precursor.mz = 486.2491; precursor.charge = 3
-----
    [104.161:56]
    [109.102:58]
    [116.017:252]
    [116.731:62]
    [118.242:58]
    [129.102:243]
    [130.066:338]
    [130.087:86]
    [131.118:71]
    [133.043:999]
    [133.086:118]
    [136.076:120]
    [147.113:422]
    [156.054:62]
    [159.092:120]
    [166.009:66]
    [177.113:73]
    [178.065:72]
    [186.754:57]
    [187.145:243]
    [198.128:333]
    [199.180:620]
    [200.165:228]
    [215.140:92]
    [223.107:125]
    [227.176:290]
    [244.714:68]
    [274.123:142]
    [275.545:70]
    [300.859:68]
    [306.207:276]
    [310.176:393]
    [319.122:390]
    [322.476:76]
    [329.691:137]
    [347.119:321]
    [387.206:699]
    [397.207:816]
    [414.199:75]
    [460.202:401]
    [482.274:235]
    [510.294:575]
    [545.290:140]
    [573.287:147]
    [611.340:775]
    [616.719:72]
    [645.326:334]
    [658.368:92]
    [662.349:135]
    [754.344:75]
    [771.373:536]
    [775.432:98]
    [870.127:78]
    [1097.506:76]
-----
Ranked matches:
1. LLC[Carbamidomethyl]WLC[Carbamidomethyl]TLSYK	very strong, 99%
PTMs: carbamidomethylation on C3 and carbamidomethylation on C6
Calculated mass: 1455.7254 Da
Precursor mass error: +0.0 ppm
Share of listed intensity explained: 69%
Ions assigned:
ion	m/z
imm C(cam)	133.043
y3	397.207
y5	611.340
b3	387.206
a2	199.180
y4	510.294
y6	771.373
y1	147.113
internal LC[Carbamidomethyl]W	460.202
y2	310.176
internal C[Carbamidomethyl]W-CO	319.122
internal C[Carbamidomethyl]W	347.119
b2	227.176
y1-H2O	129.102
internal TL-CO	187.145
b4	573.287
internal LC[Carbamidomethyl]	274.123
a4	545.290
imm Y	136.076
imm W	159.092
internal TL	215.140
y1-NH3	130.087
y6-NH3	754.344

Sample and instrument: The sample was obtained from Homo sapiens. Conditions of this sample: strain: U2OS; extract: His10-SUMO-2 conjugate purification (denaturing). The protease here was trypsin. MS2 fragmentation method: HCD.